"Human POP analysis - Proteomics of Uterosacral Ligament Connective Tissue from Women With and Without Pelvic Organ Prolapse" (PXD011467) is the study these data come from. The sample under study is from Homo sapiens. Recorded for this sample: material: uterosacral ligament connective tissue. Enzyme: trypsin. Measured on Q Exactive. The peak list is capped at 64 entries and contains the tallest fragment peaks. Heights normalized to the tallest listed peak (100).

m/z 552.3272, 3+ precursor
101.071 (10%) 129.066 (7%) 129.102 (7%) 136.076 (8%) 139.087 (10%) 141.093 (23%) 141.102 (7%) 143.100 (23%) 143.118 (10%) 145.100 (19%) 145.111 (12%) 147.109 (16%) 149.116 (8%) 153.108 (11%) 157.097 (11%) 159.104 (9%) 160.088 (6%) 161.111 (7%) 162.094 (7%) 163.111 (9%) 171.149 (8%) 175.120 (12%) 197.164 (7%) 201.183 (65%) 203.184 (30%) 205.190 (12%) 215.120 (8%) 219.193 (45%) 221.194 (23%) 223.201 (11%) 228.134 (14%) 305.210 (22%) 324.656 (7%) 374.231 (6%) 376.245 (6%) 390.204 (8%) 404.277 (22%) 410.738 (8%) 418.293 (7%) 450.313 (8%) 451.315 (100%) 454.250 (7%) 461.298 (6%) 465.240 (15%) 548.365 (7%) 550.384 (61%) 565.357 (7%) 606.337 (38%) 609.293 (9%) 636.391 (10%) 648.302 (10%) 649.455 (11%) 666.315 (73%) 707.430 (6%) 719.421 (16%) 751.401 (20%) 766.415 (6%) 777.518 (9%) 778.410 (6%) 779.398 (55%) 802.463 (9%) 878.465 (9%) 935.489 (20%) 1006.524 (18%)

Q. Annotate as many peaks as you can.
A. 451.315 = y1 +K[+304.2054] | 550.384 = y2 +V | 649.455 = y3 +V | 465.240 = b1 +[+304.2054]-C[+57.0215] | 609.293 = b3 +GS | 666.315 = b4 +G | 779.398 = b5 +I | 878.465 = b6 +V | 935.489 = b7 +G | 1006.524 = b8 +A | 648.302 = b4-18 | 751.401 = a5 | 228.134 = internal-VGA | 305.210 = cleaved tag

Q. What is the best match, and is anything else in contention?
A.
1) [+304.2054]-C[+57.0215]GSGIVGAVVK[+304.2054] (prob. 0.99)
Looks chimeric with: [+304.2054]-VSDLTQAANK[+304.2054] (3+), giving 565.357 = y2 | 606.337 = b3 | 636.391 = y3 | 707.430 = y4 | 719.421 = b4